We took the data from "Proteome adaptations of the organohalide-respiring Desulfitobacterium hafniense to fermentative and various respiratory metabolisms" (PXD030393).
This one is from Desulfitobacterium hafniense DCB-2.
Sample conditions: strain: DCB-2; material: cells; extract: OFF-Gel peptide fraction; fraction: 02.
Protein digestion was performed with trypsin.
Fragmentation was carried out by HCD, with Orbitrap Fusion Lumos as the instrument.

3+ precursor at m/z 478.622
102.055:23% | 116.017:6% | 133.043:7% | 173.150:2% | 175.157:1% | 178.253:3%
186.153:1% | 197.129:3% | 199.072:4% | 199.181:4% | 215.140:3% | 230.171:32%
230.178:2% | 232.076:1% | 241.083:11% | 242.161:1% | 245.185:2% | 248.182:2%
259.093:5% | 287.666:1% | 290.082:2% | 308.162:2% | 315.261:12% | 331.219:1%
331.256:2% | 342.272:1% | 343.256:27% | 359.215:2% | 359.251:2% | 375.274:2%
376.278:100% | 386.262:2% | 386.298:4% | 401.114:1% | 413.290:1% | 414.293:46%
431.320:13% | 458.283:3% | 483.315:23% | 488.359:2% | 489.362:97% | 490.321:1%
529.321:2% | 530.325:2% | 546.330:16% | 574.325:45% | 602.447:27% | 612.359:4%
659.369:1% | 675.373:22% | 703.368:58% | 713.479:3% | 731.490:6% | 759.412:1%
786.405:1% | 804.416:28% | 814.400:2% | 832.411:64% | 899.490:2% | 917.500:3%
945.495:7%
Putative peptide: (+229.16)-IAC(+57.02)EELLK(+229.16)
Est. probability: 99%
Modifications: a TMT 6/10/11-plex tag on the N-terminus, carbamidomethylation on C3 and a TMT 6/10/11-plex tag on K8; Elemental formula: C58[13C]8H114N12[15N]2O18S; Explained intensity: 86%; Residues whose order the peaks leave open: none
What each peak is:
- 102.055: immonium E
- 133.043: immonium C(cam)
- 230.171: tag ion
- 232.076: internal AC(+57.02)
- 241.083: internal EE-H2O
- 245.185: y2 2+
- 259.093: internal EE
- 290.082: internal C(+57.02)E
- 315.261: a1
- 343.256: b1
- 359.251: y1-NH3
- 376.278: y1
- 386.298: a2
- 414.293: b2
- 489.362: y2
- 546.330: a3
- 574.325: b3
- 602.447: y3
- 675.373: a4
- 703.368: b4
- 713.479: y4-H2O
- 731.490: y4
- 804.416: a5
- 814.400: b5-H2O
- 832.411: b5
- 917.500: a6
- 945.495: b6